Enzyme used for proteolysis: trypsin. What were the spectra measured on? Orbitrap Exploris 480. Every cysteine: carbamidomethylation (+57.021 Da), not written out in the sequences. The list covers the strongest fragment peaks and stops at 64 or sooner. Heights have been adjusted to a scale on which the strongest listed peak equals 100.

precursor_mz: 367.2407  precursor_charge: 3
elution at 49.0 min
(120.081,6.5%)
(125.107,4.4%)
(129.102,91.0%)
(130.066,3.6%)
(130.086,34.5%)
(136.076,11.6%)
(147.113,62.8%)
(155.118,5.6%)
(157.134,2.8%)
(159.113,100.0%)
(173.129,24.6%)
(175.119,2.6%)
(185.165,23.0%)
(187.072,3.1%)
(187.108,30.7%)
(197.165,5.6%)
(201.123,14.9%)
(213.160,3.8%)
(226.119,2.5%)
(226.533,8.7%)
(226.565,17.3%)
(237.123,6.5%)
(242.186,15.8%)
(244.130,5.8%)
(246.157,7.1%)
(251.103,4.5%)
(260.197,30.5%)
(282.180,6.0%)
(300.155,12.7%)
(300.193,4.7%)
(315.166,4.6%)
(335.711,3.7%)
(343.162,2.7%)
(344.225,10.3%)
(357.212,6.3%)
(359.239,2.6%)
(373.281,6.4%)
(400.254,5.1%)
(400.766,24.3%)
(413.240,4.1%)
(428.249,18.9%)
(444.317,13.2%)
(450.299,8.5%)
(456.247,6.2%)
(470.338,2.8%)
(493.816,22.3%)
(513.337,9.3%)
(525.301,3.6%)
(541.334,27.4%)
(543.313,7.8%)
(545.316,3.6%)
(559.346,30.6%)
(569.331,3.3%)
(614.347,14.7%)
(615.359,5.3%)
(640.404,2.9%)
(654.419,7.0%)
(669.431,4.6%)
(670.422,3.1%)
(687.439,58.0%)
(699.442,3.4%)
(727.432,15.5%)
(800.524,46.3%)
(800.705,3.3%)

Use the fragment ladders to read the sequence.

The precursor ion (m/z 367.2407, charge 3+) has a neutral mass of 1098.700 Da.

y series | from C-terminus | start H2O + H+ (19.018):
y1 147.113: +128.095 = K
y2 260.197: +113.084 = L/I
y3 373.281: +113.084 = L/I
y4 444.317: +71.036 = A
y5 559.346: +115.029 = D
y6 687.439: +128.093 = K
y7 800.524: +113.085 = L/I
Subtracting the last y ion from MH+: 299.18 = residues left unassigned

b ladder from the N-terminus, baseline proton = 1.007:
b2 201.123: +200.116 = maybe L/I + S, or T + V; order not shown
b3 300.193: +99.070 = V
b? 727.432: +427.239 = residues left unassigned
From the end of the b ladder to the whole peptide (MH+, less water): 354.26 = residues left unassigned

From these steps alone: (200.116 Da)VLKDALLK. L stands for leucine or isoleucine, which have the same mass.

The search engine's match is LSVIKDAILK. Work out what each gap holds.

LS weighs 200.116, for the gap of 200.116.
Calculated mass 1098.701 Da; observed 1098.700 Da.

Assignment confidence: very high, 99%
Peak labels: {"y1-18": 129.102, "y1-17": 130.086, "y1": 147.113, "internal-SV-28": 159.113, "a2": 173.129, "internal-VI-28": 185.165, "internal-DA": 187.072, "internal-SV": 187.108, "b2": 201.123, "internal-VI": 213.160, "y2-18": 242.186, "internal-KD": 244.130, "y2": 260.197, "b3-18": 282.180, "internal-DAI": 300.155, "b3": 300.193, "internal-KDA": 315.166, "y6-17^2+": 335.711, "y6^2+": 344.225, "internal-IKD": 357.212, "y3": 373.281, "y7^2+": 400.766, "internal-DAIL": 413.240, "internal-IKDA": 428.249, "y4": 444.317, "y8^2+": 450.299, "y9^2+": 493.816, "y5-18": 541.334, "y5": 559.346, "y6-18": 669.431, "y6": 687.439, "a7": 699.442, "b7": 727.432, "y7": 800.524}